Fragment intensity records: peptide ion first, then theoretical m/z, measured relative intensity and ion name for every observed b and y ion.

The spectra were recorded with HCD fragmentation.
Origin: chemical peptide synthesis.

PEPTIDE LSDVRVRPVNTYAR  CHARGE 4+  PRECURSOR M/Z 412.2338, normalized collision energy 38
add_peak(175.119, 17) <y1> / add_peak(246.156, 7) <y2> / add_peak(409.219, 7) <y3> / add_peak(410.719, 1) <y7(2+)> /
add_peak(444.262, 100) <y11(3+)> / add_peak(482.604, 3) <y12(3+)> / add_peak(488.770, 4) <y8(2+)> / add_peak(510.267, 9) <y4> /
add_peak(511.615, 23) <y13(3+)> / add_peak(538.304, 14) <y9(2+)> / add_peak(624.310, 16) <y5> / add_peak(723.378, 3) <y6> /
add_peak(820.431, 10) <y7>

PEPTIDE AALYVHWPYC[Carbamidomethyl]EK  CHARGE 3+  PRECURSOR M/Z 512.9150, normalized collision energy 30
add_peak(143.081, 35) <b2> / add_peak(147.113, 9) <y1> / add_peak(256.166, 7) <b3> / add_peak(276.155, 4) <y2> /
add_peak(348.655, 4) <y5(2+)> / add_peak(436.186, 14) <y3> / add_peak(441.694, 1) <y6(2+)> / add_peak(510.224, 61) <y7(2+)> /
add_peak(559.758, 28) <y8(2+)> / add_peak(599.249, 7) <y4> / add_peak(641.290, 47) <y9(2+)> / add_peak(655.356, 3) <b6> /
add_peak(696.302, 100) <y5> / add_peak(697.832, 62) <y10(2+)> / add_peak(733.350, 17) <y11(2+)> / add_peak(882.381, 62) <y6> /
add_peak(1019.440, 24) <y7> / add_peak(1118.509, 7) <y8> / add_peak(1281.572, 3) <y9>

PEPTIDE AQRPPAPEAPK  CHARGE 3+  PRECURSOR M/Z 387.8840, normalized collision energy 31
add_peak(147.113, 15) <y1> / add_peak(178.606, 5) <b3(2+)> / add_peak(200.103, 10) <b2> / add_peak(227.132, 12) <b4(2+)> /
add_peak(244.166, 96) <y2> / add_peak(271.153, 63) <y5(2+)> / add_peak(275.658, 22) <b5(2+)> / add_peak(311.177, 10) <b6(2+)> /
add_peak(315.203, 47) <y3> / add_peak(356.204, 28) <b3> / add_peak(359.703, 2) <b7(2+)> / add_peak(403.724, 3) <y8(2+)> /
add_peak(424.225, 2) <b8(2+)> / add_peak(444.245, 19) <y4> / add_peak(453.257, 21) <b4> / add_peak(481.775, 34) <y9(2+)> /
add_peak(541.298, 100) <y5> / add_peak(545.804, 23) <y10(2+)> / add_peak(550.310, 10) <b5> / add_peak(612.335, 7) <y6> /
add_peak(621.347, 43) <b6> / add_peak(709.388, 4) <y7> / add_peak(806.441, 8) <y8> / add_peak(847.442, 10) <b8>

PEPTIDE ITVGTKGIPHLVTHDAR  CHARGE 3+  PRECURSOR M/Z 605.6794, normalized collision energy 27
add_peak(175.119, 12) <y1> / add_peak(215.139, 32) <b2> / add_peak(246.156, 100) <y2> / add_peak(300.148, 3) <y5(2+)> /
add_peak(361.183, 4) <y3> / add_peak(406.225, 11) <y7(2+)> / add_peak(474.754, 4) <y8(2+)> / add_peak(498.242, 11) <y4> /
add_peak(502.798, 71) <b10(2+)> / add_peak(523.281, 24) <y9(2+)> / add_peak(559.340, 33) <b11(2+)> / add_peak(599.290, 50) <y5> /
add_peak(608.333, 18) <y11(2+)> / add_peak(608.874, 19) <b12(2+)> / add_peak(657.393, 6) <b7> / add_peak(659.398, 6) <b13(2+)> /
add_peak(672.381, 14) <y12(2+)> / add_peak(698.358, 60) <y6> / add_peak(722.905, 11) <y13(2+)> / add_peak(751.415, 50) <y14(2+)> /
add_peak(770.477, 15) <b8> / add_peak(785.441, 99) <b15(2+)> / add_peak(800.950, 64) <y15(2+)> / add_peak(811.442, 29) <y7> /
add_peak(820.960, 4) <b16(2+)> / add_peak(851.473, 25) <y16(2+)> / add_peak(867.530, 7) <b9> / add_peak(948.501, 6) <y8> /
add_peak(1004.589, 10) <b10> / add_peak(1045.554, 22) <y9>

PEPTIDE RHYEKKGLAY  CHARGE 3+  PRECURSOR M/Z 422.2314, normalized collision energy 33
add_peak(147.587, 14) <b2(2+)> / add_peak(182.081, 100) <y1> / add_peak(229.119, 6) <b3(2+)> / add_peak(253.118, 18) <y2> /
add_peak(293.640, 6) <b4(2+)> / add_peak(294.167, 44) <b2> / add_peak(357.688, 3) <b5(2+)> / add_peak(366.202, 2) <y3> /
add_peak(421.735, 10) <b6(2+)> / add_peak(450.246, 21) <b7(2+)> / add_peak(457.231, 15) <b3> / add_peak(486.263, 14) <y8(2+)> /
add_peak(506.788, 24) <b8(2+)> / add_peak(542.307, 28) <b9(2+)> / add_peak(551.319, 12) <y5> / add_peak(586.273, 37) <b4> /
add_peak(679.414, 7) <y6> / add_peak(714.368, 22) <b5> / add_peak(808.456, 4) <y7> / add_peak(842.463, 9) <b6> /
add_peak(899.485, 3) <b7>

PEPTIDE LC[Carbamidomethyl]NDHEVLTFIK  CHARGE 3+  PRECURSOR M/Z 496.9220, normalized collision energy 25
add_peak(147.113, 8) <y1> / add_peak(260.197, 3) <y2> / add_peak(274.122, 8) <b2> / add_peak(320.629, 5) <b5(2+)> /
add_peak(385.150, 10) <b6(2+)> / add_peak(407.265, 3) <y3> / add_peak(434.685, 4) <b7(2+)> / add_peak(493.787, 7) <y8(2+)> /
add_peak(503.192, 1) <b4> / add_peak(508.313, 6) <y4> / add_peak(541.750, 2) <b9(2+)> / add_peak(551.301, 2) <y9(2+)> /
add_peak(608.322, 47) <y10(2+)> / add_peak(621.397, 8) <y5> / add_peak(640.251, 2) <b5> / add_peak(688.337, 100) <y11(2+)> /
add_peak(720.465, 7) <y6> / add_peak(769.293, 2) <b6> / add_peak(849.508, 5) <y7> / add_peak(868.362, 3) <b7> /
add_peak(1229.562, 2) <b10>

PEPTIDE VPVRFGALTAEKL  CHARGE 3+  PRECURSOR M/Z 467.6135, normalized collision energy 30
add_peak(132.102, 4) <y1> / add_peak(197.128, 6) <b2> / add_peak(260.197, 28) <y2> / add_peak(281.166, 6) <y5(2+)> /
add_peak(328.698, 2) <b6(2+)> / add_peak(337.708, 3) <y6(2+)> / add_peak(364.216, 3) <b7(2+)> / add_peak(389.239, 10) <y3> /
add_peak(460.277, 18) <y4> / add_peak(553.322, 6) <y10(2+)> / add_peak(561.324, 31) <y5> / add_peak(602.856, 24) <y11(2+)> /
add_peak(651.382, 100) <y12(2+)> / add_peak(656.388, 3) <b6> / add_peak(674.408, 4) <y6> / add_peak(727.425, 16) <b7> /
add_peak(745.445, 1) <y7> / add_peak(840.509, 5) <b8> / add_peak(941.557, 2) <b9> / add_peak(1012.594, 1) <b10>

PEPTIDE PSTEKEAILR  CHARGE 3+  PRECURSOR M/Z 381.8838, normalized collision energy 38
add_peak(175.119, 100) <y1> / add_peak(185.092, 15) <b2> / add_peak(286.140, 8) <b3> / add_peak(288.203, 45) <y2> /
add_peak(365.235, 4) <y6(2+)> / add_peak(401.287, 32) <y3> / add_peak(415.182, 5) <b4> / add_peak(472.324, 81) <y4> /
add_peak(480.280, 1) <y8(2+)> / add_peak(601.367, 64) <y5> / add_peak(729.462, 23) <y6> / add_peak(858.504, 12) <y7>

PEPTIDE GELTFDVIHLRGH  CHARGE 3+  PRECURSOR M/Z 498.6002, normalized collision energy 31
add_peak(156.077, 9) <y1> / add_peak(187.071, 61) <b2> / add_peak(213.098, 6) <y2> / add_peak(300.155, 8) <b3> /
add_peak(310.175, 18) <y5(2+)> / add_peak(366.717, 11) <y6(2+)> / add_peak(369.199, 17) <y3> / add_peak(401.203, 4) <b4> /
add_peak(416.251, 23) <y7(2+)> / add_peak(473.764, 31) <y8(2+)> / add_peak(482.283, 36) <y4> / add_peak(547.299, 77) <y9(2+)> /
add_peak(597.823, 100) <y10(2+)> / add_peak(619.342, 76) <y5> / add_peak(654.365, 58) <y11(2+)> / add_peak(732.426, 48) <y6> /
add_peak(831.495, 12) <y7> / add_peak(946.522, 24) <y8> / add_peak(1093.590, 9) <y9>

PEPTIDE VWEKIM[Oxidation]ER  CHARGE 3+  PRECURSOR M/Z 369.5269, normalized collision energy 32
add_peak(175.119, 61) <y1> / add_peak(282.644, 8) <y4(2+)> / add_peak(286.155, 12) <b2> / add_peak(304.162, 27) <y2> /
add_peak(346.692, 29) <y5(2+)> / add_peak(402.210, 30) <b6(2+)> / add_peak(411.213, 8) <y6(2+)> / add_peak(451.197, 52) <y3> /
add_peak(504.253, 12) <y7(2+)> / add_peak(564.281, 100) <y4> / add_peak(692.376, 47) <y5> / add_peak(803.412, 4) <b6> /
add_peak(821.419, 34) <y6>

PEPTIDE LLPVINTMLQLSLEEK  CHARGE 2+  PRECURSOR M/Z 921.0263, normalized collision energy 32
add_peak(147.113, 37) <y1> / add_peak(227.175, 33) <b2> / add_peak(276.155, 30) <y2> / add_peak(324.228, 17) <b3> /
add_peak(405.198, 15) <y3> / add_peak(423.297, 25) <b4> / add_peak(480.274, 10) <y8(2+)> / add_peak(518.282, 28) <y4> /
add_peak(605.314, 71) <y5> / add_peak(718.398, 52) <y6> / add_peak(807.942, 37) <y14(2+)> / add_peak(846.457, 37) <y7> /
add_peak(959.541, 59) <y8> / add_peak(1090.581, 43) <y9> / add_peak(1191.629, 46) <y10> / add_peak(1305.672, 100) <y11> /
add_peak(1418.756, 94) <y12> / add_peak(1517.824, 19) <y13> / add_peak(1614.877, 27) <y14>

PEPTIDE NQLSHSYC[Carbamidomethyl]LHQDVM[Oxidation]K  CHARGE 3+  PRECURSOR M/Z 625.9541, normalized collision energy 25
add_peak(147.113, 7) <y1> / add_peak(243.109, 53) <b2> / add_peak(356.193, 13) <b3> / add_peak(393.217, 7) <y3> /
add_peak(620.780, 7) <b10(2+)> / add_peak(636.302, 13) <y5> / add_peak(648.789, 13) <y10(2+)> / add_peak(717.319, 27) <y11(2+)> /
add_peak(742.323, 27) <b12(2+)> / add_peak(760.835, 80) <y12(2+)> / add_peak(773.361, 7) <y6> / add_peak(791.857, 13) <b13(2+)> /
add_peak(817.377, 100) <y13(2+)> / add_peak(865.375, 20) <b14(2+)> / add_peak(1103.494, 7) <b9>